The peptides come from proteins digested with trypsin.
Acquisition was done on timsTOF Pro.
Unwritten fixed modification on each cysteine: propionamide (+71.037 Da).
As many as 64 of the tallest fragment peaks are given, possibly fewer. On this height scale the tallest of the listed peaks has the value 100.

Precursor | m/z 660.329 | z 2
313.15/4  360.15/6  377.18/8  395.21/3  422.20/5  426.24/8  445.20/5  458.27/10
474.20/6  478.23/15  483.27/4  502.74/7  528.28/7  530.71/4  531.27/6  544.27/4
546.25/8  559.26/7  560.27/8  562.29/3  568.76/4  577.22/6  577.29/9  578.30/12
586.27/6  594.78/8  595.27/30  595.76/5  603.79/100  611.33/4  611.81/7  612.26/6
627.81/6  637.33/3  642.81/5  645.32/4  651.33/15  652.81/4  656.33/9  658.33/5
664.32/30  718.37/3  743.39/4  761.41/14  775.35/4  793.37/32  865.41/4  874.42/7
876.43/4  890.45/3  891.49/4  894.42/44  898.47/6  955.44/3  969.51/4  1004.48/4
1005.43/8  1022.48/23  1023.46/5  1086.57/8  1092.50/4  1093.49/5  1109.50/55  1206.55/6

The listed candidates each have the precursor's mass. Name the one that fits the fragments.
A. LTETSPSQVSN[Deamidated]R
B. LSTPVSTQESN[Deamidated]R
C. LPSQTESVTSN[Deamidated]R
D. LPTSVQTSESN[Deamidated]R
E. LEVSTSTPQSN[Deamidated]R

C: LPSQTESVTSN[Deamidated]R.

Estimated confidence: highly likely, 95%
Fragment assignments: y_3-NH3 (360.15), y_3 (377.18), b_4 (426.24), y_4 (478.23), y_9-H2O++ (502.74), y_10-H2O++ (546.25), y_5-NH3 (560.27), y_5 (577.29), y_11-H2O++ (594.78), y_11-NH3++ (595.27), y_11++ (603.79), precursor-H2O++ (651.33), b_6 (656.33), y_6 (664.32), y_7-H2O (775.35), y_7 (793.37), y_8 (894.42), y_9 (1022.48), y_10 (1109.50)